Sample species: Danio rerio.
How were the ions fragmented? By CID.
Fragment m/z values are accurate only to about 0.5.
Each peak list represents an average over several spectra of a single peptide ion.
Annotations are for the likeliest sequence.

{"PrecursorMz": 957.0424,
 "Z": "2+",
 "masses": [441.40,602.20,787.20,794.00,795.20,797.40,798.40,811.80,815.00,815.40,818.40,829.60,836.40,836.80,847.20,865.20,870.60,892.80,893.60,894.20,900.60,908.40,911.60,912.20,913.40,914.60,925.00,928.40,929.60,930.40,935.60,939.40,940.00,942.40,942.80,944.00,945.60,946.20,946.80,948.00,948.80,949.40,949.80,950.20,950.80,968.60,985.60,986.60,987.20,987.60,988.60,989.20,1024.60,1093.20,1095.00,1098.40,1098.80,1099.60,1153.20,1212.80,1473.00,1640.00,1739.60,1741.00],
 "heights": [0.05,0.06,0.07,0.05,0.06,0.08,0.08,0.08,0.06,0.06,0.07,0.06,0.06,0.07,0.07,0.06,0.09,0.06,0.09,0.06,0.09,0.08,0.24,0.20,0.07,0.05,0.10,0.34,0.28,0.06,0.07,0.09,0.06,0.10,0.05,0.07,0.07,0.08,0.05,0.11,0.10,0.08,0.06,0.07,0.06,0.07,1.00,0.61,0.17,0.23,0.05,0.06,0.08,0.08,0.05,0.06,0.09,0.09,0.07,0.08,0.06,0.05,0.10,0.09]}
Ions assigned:
* 985.60 = y9
* 1098.80 = y10
* 1473.00 = y13
* 441.40 = b4
* 815.40 = b7
* 928.40 = b8
* 1640.00 = b15
* 870.60 = y8-18
* 968.60 = y9-17
* 797.40 = b7-18
* 798.40 = b7-17
* 911.60 = b8-17
* 900.60 = y16^2 or a8
* 948.00 = prec-18^2
* 986.60 = y9 M+1
First choice: IEVVNM(+15.99)LIPTSVVDIVR (confidence 90%)
Modifications: oxidation on M6
Molecular formula: C85H149N21O26S
Calculated mass: 1912.0703 Da
Explained intensity: 43%